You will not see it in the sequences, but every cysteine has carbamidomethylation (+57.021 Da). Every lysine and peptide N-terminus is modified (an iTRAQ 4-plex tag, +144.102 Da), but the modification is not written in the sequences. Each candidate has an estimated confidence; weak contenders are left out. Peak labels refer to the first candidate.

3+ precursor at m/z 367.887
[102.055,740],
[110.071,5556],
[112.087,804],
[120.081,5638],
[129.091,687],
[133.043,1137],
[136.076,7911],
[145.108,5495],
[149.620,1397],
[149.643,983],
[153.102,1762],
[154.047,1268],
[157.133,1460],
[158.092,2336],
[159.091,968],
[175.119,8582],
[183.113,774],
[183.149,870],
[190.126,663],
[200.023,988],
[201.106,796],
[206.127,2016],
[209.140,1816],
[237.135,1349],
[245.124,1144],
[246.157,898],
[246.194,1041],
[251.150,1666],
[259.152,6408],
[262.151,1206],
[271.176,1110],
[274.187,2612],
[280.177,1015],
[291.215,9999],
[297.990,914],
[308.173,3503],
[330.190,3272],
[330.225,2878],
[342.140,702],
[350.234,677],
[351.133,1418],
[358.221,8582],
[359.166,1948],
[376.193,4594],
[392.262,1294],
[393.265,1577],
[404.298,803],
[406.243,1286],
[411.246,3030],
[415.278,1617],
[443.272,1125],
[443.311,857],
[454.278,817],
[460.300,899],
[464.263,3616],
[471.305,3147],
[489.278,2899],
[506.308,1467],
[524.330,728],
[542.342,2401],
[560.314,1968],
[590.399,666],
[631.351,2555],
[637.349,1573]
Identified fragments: 112.09 is immonium R-17, 145.11 is intact tag, 158.09 is y1-17, 175.12 is y1, 245.12 is y2-17, 259.15 is b1, 262.15 is y2, 330.23 is a2, 358.22 is b2, 359.17 is y3-17, 376.19 is y3, 443.31 is a3, 454.28 is b3-17, 471.31 is b3, 489.28 is y4, 524.33 is b4-18, 542.34 is b4, 560.31 is y5, 631.35 is y6
Best hit: NVIAALNSR
Estimated confidence: very high
Molecular formula: C44[13C]3H84N15[15N]O14 | Matched intensity: 41% | Cleavages seen: 8 of 8 | From protein: ER membrane protein complex subunit 1 (Emc1, Q8C7X2) | Species: Mus musculus | Neutral mass: 1100.639 Da | Residues whose order the peaks leave open: none

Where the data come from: Sample source (organism): Mus musculus. Sample conditions: material: sperm; itraq mix: Cmtm4 knockout and wild type. The peptides result from digestion with trypsin. The peptides were measured on Q Exactive.